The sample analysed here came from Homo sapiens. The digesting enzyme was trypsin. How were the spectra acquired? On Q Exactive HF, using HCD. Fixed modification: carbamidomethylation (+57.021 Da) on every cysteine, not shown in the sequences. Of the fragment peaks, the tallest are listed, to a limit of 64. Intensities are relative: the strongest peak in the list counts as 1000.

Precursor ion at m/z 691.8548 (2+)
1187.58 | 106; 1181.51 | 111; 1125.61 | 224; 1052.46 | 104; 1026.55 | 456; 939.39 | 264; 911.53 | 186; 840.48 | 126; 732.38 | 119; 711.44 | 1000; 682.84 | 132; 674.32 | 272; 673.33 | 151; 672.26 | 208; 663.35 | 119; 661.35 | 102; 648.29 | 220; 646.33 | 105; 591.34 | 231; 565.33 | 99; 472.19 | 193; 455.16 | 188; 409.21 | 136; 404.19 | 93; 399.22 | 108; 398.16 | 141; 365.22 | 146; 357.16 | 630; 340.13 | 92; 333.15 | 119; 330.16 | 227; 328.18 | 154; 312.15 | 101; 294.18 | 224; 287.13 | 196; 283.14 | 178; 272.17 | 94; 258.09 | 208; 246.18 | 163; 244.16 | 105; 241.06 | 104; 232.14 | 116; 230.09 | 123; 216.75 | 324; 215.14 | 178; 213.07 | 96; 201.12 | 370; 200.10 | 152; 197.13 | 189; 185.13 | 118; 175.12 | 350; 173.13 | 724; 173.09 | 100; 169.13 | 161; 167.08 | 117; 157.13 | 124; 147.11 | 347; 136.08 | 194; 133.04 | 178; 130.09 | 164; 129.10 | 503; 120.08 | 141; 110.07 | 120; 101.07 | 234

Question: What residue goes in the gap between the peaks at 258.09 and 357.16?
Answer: The interval measures 99.07 and matches valine (V), residue mass 99.07.

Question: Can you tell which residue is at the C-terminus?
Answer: Lysine, K.

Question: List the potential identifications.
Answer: CPVDAEPPATVVK (prob. 0.99)

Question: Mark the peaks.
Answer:
* 711.44 = y7
* 357.16 = b3
* 129.10 = y1-H2O
* 1026.55 = y10
* 147.11 = y1
* 1125.61 = y11
* 258.09 = b2
* 672.26 = b6
* 472.19 = b4
* 911.53 = y9
* 133.04 = a1
* 130.09 = y1-NH3
* 246.18 = y2
* 682.84 = prec-H2O++
* 840.48 = y8
* 230.09 = a2
* 312.15 = int(PVD)
* 565.33 = int(PPATVV)